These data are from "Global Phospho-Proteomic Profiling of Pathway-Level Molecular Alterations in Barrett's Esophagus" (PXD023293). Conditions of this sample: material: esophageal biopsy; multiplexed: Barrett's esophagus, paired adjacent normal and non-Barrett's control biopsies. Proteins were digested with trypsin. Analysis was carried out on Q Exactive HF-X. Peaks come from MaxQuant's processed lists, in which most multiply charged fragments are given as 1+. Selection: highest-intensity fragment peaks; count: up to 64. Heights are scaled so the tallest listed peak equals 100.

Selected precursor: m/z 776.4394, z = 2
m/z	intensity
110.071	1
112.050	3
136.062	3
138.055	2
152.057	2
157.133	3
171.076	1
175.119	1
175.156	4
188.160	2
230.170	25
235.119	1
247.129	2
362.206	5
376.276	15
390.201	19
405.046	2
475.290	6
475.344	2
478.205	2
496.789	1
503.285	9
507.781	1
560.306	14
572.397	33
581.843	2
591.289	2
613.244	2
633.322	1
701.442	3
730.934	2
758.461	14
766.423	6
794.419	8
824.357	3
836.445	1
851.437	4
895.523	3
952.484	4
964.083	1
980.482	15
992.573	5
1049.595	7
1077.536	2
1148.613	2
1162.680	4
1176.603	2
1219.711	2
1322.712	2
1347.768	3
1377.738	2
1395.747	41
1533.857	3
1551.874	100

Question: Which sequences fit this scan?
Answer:
1. [+229.1629]-C[+57.0215]LGPHGEPVK[+229.1629] 0.99

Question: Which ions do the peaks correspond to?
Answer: imm. H 110.071, tag ion 230.170, int PH 235.119, a(1) 362.206, y(1) 376.276, b(1) 390.201, a(2) 475.290, y(2) 475.344, y(7)++ 496.789, b(2) 503.285, b(3) 560.306, y(3) 572.397, y(9)++ 581.843, y(4) 701.442, y(5) 758.461, a(5) 766.423, b(5) 794.419, b(6) 851.437, y(6) 895.523, a(7) 952.484, b(7) 980.482, y(7) 992.573, y(8) 1049.595, b(8) 1077.536, a(9) 1148.613, y(9) 1162.680, b(9) 1176.603, precursor 1551.874

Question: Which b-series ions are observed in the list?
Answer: b1, b2, b3, b5, b6, b7, b8 and b9.

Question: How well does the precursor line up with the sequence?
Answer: Calc. m/z 776.4395, error -0.1 ppm.